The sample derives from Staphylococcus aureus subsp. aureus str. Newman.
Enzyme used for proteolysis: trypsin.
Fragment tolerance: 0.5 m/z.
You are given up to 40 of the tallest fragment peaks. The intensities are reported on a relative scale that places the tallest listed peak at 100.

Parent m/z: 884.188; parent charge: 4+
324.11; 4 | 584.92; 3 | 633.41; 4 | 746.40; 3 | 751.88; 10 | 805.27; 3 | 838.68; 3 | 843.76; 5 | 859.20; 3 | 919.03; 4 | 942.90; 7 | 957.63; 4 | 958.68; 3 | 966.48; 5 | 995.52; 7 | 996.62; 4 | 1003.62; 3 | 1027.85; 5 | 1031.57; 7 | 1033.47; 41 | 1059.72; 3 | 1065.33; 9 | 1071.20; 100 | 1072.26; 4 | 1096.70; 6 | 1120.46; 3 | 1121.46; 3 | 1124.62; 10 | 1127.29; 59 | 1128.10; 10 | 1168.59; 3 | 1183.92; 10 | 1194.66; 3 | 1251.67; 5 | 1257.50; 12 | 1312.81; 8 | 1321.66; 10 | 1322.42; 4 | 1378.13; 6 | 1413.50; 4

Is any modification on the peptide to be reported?
Yes. To report: carbamidomethylation on C2.

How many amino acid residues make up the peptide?
A total of 30 residues.

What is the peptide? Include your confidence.
YC[Carbamidomethyl]INSAAIQFIPYEKLEELGYGDLISHFDK (almost certain, 99%)

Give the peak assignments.
- y28(3+), 1071.20
- y19(2+), 1127.29
- y27(3+), 1033.47
- y21(2+), 1257.50
- y22(2+), 1321.66
- y20(2+), 1183.92
- y29(3+), 1124.62
- y19(3+), 751.88
- y28-H2O(3+) or y28-NH3(3+), 1065.33
- y9, 1031.57
- y25(3+), 966.48
- y11, 1251.67
- y23(3+), 919.03
- b2, 324.11
- y24(2+), 1413.50
- y5, 633.41
- b9-H2O, 1003.62
- y10, 1194.66
- b10, 1168.59
- y21(3+), 838.68
- y6, 746.40